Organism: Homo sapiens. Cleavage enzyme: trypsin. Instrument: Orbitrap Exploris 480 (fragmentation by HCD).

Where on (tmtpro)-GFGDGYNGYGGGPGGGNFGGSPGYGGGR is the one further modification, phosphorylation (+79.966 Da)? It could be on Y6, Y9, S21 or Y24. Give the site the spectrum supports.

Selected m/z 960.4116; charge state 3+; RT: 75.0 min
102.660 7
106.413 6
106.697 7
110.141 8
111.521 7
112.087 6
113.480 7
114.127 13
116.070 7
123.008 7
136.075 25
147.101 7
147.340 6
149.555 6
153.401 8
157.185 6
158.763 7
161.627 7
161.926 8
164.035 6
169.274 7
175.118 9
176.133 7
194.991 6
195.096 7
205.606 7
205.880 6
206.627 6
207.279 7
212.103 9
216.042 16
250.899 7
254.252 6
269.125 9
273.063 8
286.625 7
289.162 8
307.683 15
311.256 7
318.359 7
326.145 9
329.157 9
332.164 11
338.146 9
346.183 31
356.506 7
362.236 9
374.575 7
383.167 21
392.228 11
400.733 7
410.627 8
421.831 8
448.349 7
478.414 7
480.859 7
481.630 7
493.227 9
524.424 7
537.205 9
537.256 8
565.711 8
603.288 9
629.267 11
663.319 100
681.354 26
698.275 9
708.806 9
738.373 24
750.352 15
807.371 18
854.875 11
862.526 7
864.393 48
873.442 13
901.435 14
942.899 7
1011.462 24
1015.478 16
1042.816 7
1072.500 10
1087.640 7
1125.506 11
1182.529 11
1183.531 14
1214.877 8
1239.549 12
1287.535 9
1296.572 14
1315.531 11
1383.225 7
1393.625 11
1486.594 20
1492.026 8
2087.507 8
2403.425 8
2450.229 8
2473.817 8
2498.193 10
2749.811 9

Modification at Y9 explains b6 at 901.435, b7 at 1015.478 and b8 at 1072.500; modification at Y6 does not. Fits Y9, not S21: y10 at 864.393, y11 at 1011.462 and b12 at 1486.594. Evidence: y7 at 663.319, y10 at 864.393 and y11 at 1011.462. Fits Y9. Does not fit Y24. Site assignment: Y9 ((tmtpro)-GFGDGYNGY(ph)GGGPGGGNFGGSPGYGGGR).

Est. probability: 0.99
Ion assignments:
ion	m/z
immonium R-NH3	112.087
immonium Y	136.075
y1	175.118
GGP internal	212.103
immonium Y(ph)	216.042
GGGP internal	269.125
y3	289.162
y4-NH3	329.157
y7^2	332.164
y4	346.183
b1	362.236
PGGGN internal	383.167
y7	663.319
b4	681.354
b5	738.373
y8	750.352
y9	807.371
y10	864.393
a6	873.442
b6	901.435
y11	1011.462
b7	1015.478
b8	1072.500
y12	1125.506
y13	1182.529
y13 iso1	1183.531
y14	1239.549
a9	1287.535
y15	1296.572
b9	1315.531
y16	1393.625
b12	1486.594